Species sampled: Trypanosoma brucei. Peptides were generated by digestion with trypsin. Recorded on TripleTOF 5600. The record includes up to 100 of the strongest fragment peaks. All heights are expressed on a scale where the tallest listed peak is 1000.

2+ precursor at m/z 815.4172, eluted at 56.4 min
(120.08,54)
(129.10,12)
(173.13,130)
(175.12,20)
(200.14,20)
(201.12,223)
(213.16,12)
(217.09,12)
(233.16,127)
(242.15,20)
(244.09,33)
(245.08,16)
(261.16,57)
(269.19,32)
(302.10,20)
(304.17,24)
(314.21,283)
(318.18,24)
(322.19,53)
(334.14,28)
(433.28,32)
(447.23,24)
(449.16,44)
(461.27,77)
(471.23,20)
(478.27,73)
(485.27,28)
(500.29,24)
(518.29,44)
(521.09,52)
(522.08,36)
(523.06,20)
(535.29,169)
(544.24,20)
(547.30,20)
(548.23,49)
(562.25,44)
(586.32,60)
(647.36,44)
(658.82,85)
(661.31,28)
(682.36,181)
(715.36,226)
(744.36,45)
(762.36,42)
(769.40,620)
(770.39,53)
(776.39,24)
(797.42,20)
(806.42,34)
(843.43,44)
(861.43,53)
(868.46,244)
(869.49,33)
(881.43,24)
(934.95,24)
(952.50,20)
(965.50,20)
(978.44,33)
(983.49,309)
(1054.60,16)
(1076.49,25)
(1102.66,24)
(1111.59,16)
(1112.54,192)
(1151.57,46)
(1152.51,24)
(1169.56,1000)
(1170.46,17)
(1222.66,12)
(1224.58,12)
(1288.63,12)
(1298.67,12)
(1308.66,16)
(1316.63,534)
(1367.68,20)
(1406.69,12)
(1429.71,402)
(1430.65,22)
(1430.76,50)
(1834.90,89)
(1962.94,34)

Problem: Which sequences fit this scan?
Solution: TVLFGEDVSFGGVFR [near certain, 99%]

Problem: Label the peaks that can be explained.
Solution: {"120.08": "Imm-F", "173.13": "a2", "175.12": "y1", "201.12": "b2", "213.16": "internal VL", "233.16": "internal LF-CO", "261.16": "internal LF", "302.10": "internal GED", "304.17": "internal GVF", "314.21": "b3", "318.18": "internal LFG", "322.19": "y2", "334.14": "internal FGE", "433.28": "a4", "449.16": "internal FGED", "461.27": "b4", "478.27": "y4", "500.29": "b5-H2O", "518.29": "b5", "535.29": "y5", "658.82": "y12++", "682.36": "y6", "715.36": "y13++", "744.36": "b7-H2O", "762.36": "b7", "769.40": "y7", "770.39": "y7 M+1", "806.42": "prec-H2O++", "843.43": "b8-H2O", "861.43": "b8", "868.46": "y8", "965.50": "y9-H2O", "983.49": "y9", "1112.54": "y10", "1151.57": "y11-H2O", "1152.51": "y11-NH3", "1169.56": "y11", "1308.66": "b13", "1316.63": "y12", "1429.71": "y13"}

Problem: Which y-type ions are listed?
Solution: y1, y2, y4, y5, y6, y7, y8, y9, y10, y11, y12 and y13.